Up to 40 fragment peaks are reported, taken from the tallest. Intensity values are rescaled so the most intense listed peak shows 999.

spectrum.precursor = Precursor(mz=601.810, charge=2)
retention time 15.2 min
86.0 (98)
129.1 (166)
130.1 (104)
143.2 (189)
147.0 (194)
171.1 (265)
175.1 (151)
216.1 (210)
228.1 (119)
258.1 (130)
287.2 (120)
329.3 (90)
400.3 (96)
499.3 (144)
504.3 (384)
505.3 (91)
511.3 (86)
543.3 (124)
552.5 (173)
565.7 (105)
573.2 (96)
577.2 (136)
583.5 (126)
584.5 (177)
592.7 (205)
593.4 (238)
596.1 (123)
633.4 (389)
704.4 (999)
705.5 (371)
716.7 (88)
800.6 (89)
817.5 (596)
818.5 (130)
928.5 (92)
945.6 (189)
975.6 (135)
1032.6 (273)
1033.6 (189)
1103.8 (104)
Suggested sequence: VASQLAEGSQGR
Confidence: very strong, 99%
PTMs: none
Formula: C48H83N17O19
Share of listed intensity explained: 66%
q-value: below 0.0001
Neutral mass: 1201.605 Da
Order not fixed by the main ion series: G8-G11
Fragment matches:
- y1+, 175.1
- y5+, 504.3
- y6+, 633.4
- y7+, 704.4
- y8+, 817.5
- y9+, 945.6
- y10+, 1032.6
- y11+, 1103.8
- b2+, 171.1
- b3+, 258.1
- b5+, 499.3
- y9-NH3+, 928.5
- a2+, 143.2
- y11++ or b6-H2O+, 552.5
- prec-H2O++, 592.7
- imm(L/I), 86.0
- y5+ 13C, 505.3
- y7+ 13C, 705.5
- y8+ 13C, 818.5
- y10+ 13C, 1033.6

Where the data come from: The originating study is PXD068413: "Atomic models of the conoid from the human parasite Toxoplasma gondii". Sample: Toxoplasma gondii. The sample was digested using trypsin. For these measurements the instrument was Orbitrap Eclipse. Expect fragment mass errors of up to 0.5 m/z.